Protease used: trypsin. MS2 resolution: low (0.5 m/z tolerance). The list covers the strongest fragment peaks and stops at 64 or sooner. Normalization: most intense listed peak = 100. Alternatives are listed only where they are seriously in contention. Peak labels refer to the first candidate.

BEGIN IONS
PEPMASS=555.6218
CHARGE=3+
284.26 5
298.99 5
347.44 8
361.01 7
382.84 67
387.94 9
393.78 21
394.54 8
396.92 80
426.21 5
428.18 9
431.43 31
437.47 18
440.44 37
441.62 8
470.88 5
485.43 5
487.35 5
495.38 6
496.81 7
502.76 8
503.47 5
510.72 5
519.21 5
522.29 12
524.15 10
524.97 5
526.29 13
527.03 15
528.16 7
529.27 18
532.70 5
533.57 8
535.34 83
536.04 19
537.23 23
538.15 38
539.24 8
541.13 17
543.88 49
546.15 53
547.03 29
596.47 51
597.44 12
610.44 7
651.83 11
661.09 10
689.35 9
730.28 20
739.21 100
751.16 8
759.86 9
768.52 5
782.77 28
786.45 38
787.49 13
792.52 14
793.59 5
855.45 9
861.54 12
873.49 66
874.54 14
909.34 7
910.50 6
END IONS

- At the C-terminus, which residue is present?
  The residue is lysine (K).

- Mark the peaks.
  503.47 [y_5] | 689.35 [y_6 +W] | 786.45 [y_7 +P] | 393.78 [y_7 2+] | 873.49 [y_8 +S] | 437.47 [y_8 2+] | 535.34 [y_10 2+ +PV] | 739.21 [y_14 2+] | 782.77 [y_15 2+ +S] | 522.29 [y_15 3+] | 596.47 [b_6] | 347.44 [b_7 2+ +P] | 792.52 [b_8 +V] | 396.92 [b_8 2+] | 440.44 [b_9 2+ +S] | 610.44 [b_12 2+ +PWG] | 661.09 [b_13 2+ +T] | 759.86 [b_15 2+ +PT] | 768.52 [y_7-H2O] | 387.94 [b_8-H2O 2+] | 651.83 [b_13-H2O 2+] | 751.16 [b_15-H2O 2+] | 597.44 [b_6 iso1] | 787.49 [y_7 iso1] | 793.59 [b_8 iso1] | 874.54 [y_8 iso1]

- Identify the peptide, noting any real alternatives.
  TSGGRHPVSPWGTPTK
Estimated confidence: very strong, 99%

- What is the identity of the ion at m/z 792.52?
  Peak m/z 792.52 -> b_8: the first 8 residues (TSGGRHPV), charge 1+.

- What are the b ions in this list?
  b6, b7, b8, b9, b12, b13 and b15.